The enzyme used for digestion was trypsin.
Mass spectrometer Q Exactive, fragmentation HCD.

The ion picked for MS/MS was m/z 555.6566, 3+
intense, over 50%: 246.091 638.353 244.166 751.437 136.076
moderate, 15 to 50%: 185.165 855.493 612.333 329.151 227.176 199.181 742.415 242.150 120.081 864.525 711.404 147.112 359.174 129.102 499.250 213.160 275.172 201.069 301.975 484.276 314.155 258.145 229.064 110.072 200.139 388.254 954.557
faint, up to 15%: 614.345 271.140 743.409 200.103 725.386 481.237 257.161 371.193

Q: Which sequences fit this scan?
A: VLEAAQVVLQEQLPK
How sure: 99%
Lower-ranked matches: nothing close

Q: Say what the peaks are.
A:
129.102	y1-H2O
147.112	y1
185.165	a2
213.160	b2
244.166	y2
271.140	int(AAQ)
371.193	int(LQE)
484.276	b5
499.250	int(LQEQ)
612.333	b6
614.345	y5
711.404	b7
725.386	y6-NH3
742.415	y6
855.493	y7
954.557	y8

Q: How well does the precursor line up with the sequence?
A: Taking 555.6576 as the calculated m/z, the error equals -1.7 ppm.